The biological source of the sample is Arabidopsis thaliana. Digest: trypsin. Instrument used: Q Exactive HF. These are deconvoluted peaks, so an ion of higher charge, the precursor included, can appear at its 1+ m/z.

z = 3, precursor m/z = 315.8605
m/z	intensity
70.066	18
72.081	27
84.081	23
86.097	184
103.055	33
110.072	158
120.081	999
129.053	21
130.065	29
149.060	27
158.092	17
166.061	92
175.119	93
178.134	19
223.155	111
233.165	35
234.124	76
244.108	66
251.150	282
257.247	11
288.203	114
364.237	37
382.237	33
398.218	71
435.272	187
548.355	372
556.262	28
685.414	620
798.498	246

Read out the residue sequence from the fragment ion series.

Taking the precursor at m/z 315.8605 with its charge of 3+, we get a neutral mass of 944.560 Da.

y series, C-terminal end first, starting from the mass of water plus a proton (19.018):
y1 175.119: +156.101 = R
y2 288.203: +113.084 = L/I
y3 435.272: +147.069 = F
y4 548.355: +113.083 = L/I
y5 685.414: +137.059 = H
y6 798.498: +113.084 = L/I
Interval from the last y ion to the full peptide (MH+): 147.07 = F

This spectrum was matched to FLHLFLR, which has a computed mass of 944.560 Da. The mass differences alone cannot distinguish L from I.

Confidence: 0.99
Peak identities:
* 120.081 = F immonium
* 685.414 = y5+
* 548.355 = y4+
* 251.150 = internal LH
* 798.498 = y6+
* 435.272 = y3+
* 86.097 = L/I immonium
* 110.072 = H immonium
* 288.203 = y2+
* 223.155 = internal LH-CO
* 175.119 = y1+
* 398.218 = b3+
* 364.237 = internal LHL
* 233.165 = a2+
* 158.092 = y1-NH3+